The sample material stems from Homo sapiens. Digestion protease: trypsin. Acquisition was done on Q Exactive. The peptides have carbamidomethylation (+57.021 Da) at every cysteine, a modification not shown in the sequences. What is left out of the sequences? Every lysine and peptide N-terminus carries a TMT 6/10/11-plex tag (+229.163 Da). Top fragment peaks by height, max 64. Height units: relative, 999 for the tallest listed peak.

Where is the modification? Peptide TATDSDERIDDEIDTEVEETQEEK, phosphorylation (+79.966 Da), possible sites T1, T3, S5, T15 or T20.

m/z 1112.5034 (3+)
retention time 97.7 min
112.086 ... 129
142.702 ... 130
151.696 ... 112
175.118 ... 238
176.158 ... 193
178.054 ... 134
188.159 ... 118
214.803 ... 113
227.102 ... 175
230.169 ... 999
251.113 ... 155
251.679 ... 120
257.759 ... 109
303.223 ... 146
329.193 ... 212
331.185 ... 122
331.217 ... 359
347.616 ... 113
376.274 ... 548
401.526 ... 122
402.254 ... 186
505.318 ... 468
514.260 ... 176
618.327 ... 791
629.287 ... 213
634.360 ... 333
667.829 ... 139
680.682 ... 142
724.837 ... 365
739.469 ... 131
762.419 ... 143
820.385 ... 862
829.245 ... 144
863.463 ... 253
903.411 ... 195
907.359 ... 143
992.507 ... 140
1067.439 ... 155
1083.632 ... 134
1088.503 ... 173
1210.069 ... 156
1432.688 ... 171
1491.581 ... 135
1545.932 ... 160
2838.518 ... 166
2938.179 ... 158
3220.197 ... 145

The site is T15, and the peptide is written TATDSDERIDDEIDT[+79.9663]EVEETQEEK. T15 fits y5 at 863.463 and y6 at 992.507; the alternative, T20, fails to. The fragment evidence, b11^2 at 724.837, b6 at 820.385 and b14^2 at 903.411, agrees with T15 but not with S5. Judged by b4 at 618.327, b11^2 at 724.837 and b6 at 820.385, the fit is to T15 and not to T3.

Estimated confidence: confident
Fragment ions: 112.086 (immonium R-NH3); 230.169 (intact tag); 303.223 (a1); 331.217 (b1); 376.274 (y1); 402.254 (b2); 505.318 (y2); 514.260 (int. DERI); 618.327 (b4); 634.360 (y3); 724.837 (b11^2); 762.419 (y4); 820.385 (b6); 863.463 (y5); 903.411 (b14^2); 992.507 (y6); 1088.503 (b8-NH3); 1432.688 (y10-H3PO4)